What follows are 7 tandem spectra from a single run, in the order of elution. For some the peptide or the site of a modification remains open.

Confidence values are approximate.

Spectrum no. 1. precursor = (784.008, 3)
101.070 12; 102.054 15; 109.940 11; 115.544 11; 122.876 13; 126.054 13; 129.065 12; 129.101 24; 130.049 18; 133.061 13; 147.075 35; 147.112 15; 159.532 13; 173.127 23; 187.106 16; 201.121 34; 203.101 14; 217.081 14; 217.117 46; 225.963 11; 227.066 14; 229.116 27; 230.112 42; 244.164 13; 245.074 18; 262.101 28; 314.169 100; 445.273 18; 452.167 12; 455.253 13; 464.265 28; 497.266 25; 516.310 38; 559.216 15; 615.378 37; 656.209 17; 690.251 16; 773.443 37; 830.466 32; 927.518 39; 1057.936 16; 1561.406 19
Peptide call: TSSGQNDANDDSDN(+0.98)PGSAVAAQVK picked at isotope +1
Certainty: doubtful
Other possibilities: TSSGQNDAN(+0.98)DDSDNPGSAVAAQVK picked at isotope +1 [doubtful]; TSSGQN(+0.98)DANDDSDNPGSAVAAQVK picked at isotope +1 [doubtful]
Protein match: PDZ domain-containing protein (BLCOC_15070, A0ABZ0U7G1); Location: 330-353
Assigned peaks, assuming the first:
101.07 → Q immonium
129.10 → y1-H2O
147.11 → y1
445.27 → y4
455.25 → y10-H2O++
464.27 → y10++
516.31 → y5
615.38 → y6
773.44 → y8
830.47 → y9
927.52 → y10

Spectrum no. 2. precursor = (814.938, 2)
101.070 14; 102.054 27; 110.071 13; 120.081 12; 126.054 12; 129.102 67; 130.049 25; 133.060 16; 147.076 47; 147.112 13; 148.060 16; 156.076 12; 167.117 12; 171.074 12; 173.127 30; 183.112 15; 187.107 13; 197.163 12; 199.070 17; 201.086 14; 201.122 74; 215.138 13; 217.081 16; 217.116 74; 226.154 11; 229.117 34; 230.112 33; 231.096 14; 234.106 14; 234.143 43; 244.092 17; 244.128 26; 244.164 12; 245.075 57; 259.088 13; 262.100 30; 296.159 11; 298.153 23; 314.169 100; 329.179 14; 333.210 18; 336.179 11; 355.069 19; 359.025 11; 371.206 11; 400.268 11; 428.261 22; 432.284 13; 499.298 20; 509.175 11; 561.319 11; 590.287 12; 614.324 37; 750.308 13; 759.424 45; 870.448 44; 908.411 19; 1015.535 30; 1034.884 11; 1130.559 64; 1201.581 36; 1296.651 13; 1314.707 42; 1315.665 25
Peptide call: KWLAN(+0.98)GAQPTEVVSK
Certainty: confident
Other possibilities: none close
Modifications: deamidation on N5; Protein match: Small ribosomal subunit protein bS16 (rpsP, A0ABX6J5R7); Location: 58-72; Residues whose order the peaks leave open: K1-L3, G6-Q8, P9-T10
Assigned peaks:
101.07 → Q immonium
102.05 → E immonium
129.10 → y1-H2O
147.11 → y1
217.12 → y2-NH3
234.14 → y2
244.09 → AN(+0.98)G internal
298.15 → b2-NH3
333.21 → y3
371.21 → y7-H2O++
400.27 → a3
428.26 → b3
432.28 → y4
499.30 → b4
561.32 → y5
590.29 → b11-H2O++
614.32 → b5
759.42 → y7
870.45 → b8
1015.54 → y10
1130.56 → y11
1201.58 → y12
1296.65 → b12

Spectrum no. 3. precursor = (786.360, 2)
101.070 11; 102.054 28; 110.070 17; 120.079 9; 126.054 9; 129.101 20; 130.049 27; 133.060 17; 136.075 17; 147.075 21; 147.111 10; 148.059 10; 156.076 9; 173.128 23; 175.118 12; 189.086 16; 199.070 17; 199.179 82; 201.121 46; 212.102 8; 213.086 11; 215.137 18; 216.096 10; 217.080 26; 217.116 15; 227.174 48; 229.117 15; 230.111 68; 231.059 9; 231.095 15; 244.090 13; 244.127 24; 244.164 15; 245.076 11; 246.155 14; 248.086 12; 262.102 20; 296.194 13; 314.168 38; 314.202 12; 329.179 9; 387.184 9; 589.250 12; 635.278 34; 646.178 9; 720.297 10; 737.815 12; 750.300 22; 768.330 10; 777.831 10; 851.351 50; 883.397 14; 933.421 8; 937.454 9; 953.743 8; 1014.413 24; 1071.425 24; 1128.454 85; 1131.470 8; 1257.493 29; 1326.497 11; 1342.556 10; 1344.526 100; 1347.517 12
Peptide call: ILSEGGYTDMEEAR picked at isotope +1
Certainty: confident
Other possibilities: none close
Modifications: none; Protein match: Stage 0 sporulation protein A homolog (GXM18_04185, A0ABX6J3U1); Location: 21-34; Residues whose order the peaks leave open: M10-E12
Assigned peaks:
102.05 → E immonium
136.08 → Y immonium
173.13 → LS-CO internal
175.12 → y1
189.09 → SE-CO internal
199.07 → SE-H2O internal
199.18 → a2
201.12 → LS internal
217.08 → SE internal
227.17 → b2
244.09 → EGG internal
246.16 → y2
296.19 → b3-H2O
314.20 → b3
387.18 → LSEG internal
635.28 → y5
720.30 → y13-H2O++
750.30 → y6
851.35 → y7
1014.41 → y8
1071.43 → y9
1128.45 → y10
1257.49 → y11
1344.53 → y12

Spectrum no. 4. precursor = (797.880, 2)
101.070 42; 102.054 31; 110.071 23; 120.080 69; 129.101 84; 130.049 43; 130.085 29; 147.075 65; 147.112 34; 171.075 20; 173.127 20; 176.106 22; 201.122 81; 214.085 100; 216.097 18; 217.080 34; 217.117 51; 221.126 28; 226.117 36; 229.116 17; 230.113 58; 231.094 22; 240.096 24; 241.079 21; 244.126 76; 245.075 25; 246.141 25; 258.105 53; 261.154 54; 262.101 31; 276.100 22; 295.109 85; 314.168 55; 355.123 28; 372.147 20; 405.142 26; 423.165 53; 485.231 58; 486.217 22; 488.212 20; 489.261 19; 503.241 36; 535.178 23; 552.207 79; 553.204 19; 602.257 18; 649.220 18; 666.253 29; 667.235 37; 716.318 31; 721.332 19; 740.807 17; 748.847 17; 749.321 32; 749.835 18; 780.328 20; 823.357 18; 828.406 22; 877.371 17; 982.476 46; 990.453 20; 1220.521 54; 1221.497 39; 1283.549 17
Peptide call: FTSEFHQLDDINK picked at isotope +1
Certainty: confident
Other possibilities: none close
Modifications: none; Protein match: DUF1657 domain-containing protein (GXM18_18395, A0ABX6JAW9); Location: 7-19; Residues whose order the peaks leave open: F1-F5
Assigned peaks:
101.07 → Q immonium
102.05 → E immonium
110.07 → H immonium
120.08 → F immonium
129.10 → y1-H2O
130.09 → y1-NH3
147.11 → y1
221.13 → a2
244.13 → y2-NH3
261.15 → y2
489.26 → y4
602.26 → b10-NH3++
749.32 → b6
828.41 → y7-NH3
877.37 → b7
982.48 → y8
990.45 → b8
1220.52 → b10

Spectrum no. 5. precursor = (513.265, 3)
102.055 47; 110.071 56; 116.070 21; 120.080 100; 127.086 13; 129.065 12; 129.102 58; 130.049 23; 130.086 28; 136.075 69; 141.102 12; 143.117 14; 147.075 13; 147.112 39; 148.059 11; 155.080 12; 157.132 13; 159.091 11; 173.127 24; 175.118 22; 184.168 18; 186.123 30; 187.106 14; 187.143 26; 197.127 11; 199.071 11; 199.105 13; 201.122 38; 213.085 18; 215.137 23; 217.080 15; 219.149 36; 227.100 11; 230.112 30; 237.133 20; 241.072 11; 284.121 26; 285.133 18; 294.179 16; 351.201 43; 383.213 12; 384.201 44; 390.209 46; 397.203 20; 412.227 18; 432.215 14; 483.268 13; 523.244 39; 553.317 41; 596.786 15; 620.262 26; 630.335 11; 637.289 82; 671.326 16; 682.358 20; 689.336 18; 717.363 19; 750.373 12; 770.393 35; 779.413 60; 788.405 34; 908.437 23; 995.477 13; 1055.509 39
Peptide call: VFVHFSAINGDGFK
Certainty: confident
Other possibilities: none close
Modifications: none; Protein match: Cold-shock protein (GXM18_07700, A0ABX6J5K1); Location: 26-39; Residues whose order the peaks leave open: V1-V3, G10-D11
Assigned peaks:
110.07 → H immonium
120.08 → F immonium
129.10 → y1-H2O
130.09 → y1-NH3
147.11 → y1
219.15 → a2
294.18 → y2
351.20 → y3
384.20 → FVH internal
483.27 → b4
523.24 → y5
596.79 → y11++
620.26 → y6-NH3
630.34 → b5
637.29 → y6
717.36 → b6
750.37 → y7
770.39 → b7-H2O
788.41 → b7
908.44 → y9
1055.51 → y10

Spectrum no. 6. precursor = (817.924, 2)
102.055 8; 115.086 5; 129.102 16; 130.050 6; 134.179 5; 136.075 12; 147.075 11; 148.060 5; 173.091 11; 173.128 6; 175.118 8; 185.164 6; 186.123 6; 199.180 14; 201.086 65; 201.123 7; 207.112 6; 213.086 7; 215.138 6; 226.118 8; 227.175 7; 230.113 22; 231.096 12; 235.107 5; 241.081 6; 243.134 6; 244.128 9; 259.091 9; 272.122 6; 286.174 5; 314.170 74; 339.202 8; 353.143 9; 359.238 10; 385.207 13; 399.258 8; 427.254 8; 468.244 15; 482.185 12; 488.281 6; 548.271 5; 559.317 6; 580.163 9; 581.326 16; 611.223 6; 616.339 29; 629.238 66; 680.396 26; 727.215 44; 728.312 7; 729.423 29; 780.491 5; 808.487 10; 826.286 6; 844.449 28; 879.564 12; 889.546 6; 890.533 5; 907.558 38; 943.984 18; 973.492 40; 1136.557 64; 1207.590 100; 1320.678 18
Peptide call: AELIAYEDLGAEALR picked at isotope +1
Certainty: confident
Other possibilities: none close
Modifications: none; Protein match: Fe-S-containing hydro-lyase (GXM18_18345, A0ABX6JAV7); Location: 138-152; Residues whose order the peaks leave open: A1-E2, A13-L14
Assigned peaks:
102.06 → E immonium
136.08 → Y immonium
173.09 → a2
175.12 → y1
199.18 → LI-CO internal
201.09 → b2
207.11 → AY-CO internal
215.14 → EL-CO internal
227.18 → LI internal
235.11 → AY internal
243.13 → EL internal
272.12 → AEA internal
286.17 → a3
314.17 → b3
359.24 → y3
385.21 → AEAL internal
399.26 → a4
427.25 → b4
488.28 → y4
559.32 → y5
616.34 → y6
729.42 → y7
844.45 → y8
973.49 → y9
1136.56 → y10
1207.59 → y11
1320.68 → y12

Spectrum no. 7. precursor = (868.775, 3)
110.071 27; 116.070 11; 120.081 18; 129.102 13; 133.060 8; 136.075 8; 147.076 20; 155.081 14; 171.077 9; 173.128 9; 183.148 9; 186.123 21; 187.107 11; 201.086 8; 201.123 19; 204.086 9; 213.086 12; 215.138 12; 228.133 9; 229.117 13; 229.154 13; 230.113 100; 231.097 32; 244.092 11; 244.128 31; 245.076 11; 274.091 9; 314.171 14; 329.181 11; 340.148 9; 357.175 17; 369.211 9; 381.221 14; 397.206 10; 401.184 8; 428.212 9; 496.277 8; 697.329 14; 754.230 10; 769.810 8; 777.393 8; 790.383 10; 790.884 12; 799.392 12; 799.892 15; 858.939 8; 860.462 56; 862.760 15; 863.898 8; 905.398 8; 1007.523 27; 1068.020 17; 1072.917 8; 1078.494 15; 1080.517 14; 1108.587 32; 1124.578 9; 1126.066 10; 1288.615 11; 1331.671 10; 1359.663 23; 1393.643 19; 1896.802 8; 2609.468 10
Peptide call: LNELGTEGIEPLAHTFPVENVFR with a sodium ion in place of a proton (+21.982 Da) (unlocalised)
Certainty: tentative
Other possibilities: none close
Assigned peaks:
110.07 → H immonium
120.08 → F immonium
228.13 → b2
329.18 → a3
340.15 → b3-NH3
357.18 → b3
397.21 → GIEP internal
790.38 → b15-H2O++
790.88 → b15-NH3++
799.39 → b15++
799.89 → b15++ isotope
860.46 → y7
862.76 → precursor-H2O+++
1007.52 → y8
1068.02 → y19++
1078.49 → b10
1108.59 → y9
1124.58 → y20++
1288.62 → b12
1331.67 → a13
1359.66 → b13

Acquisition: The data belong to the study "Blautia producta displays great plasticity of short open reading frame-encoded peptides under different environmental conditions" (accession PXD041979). Source species: Blautia producta ATCC 27340 = DSM 2950. Sample conditions: strain: DSM 2950; genome: CP039126; material: cells; time: exponential phase; medium: YCFA; extract: low-molecular-weight fraction, basic depletion (ACN/TEAB). Enzyme used for proteolysis: trypsin. How were the ions fragmented? By HCD.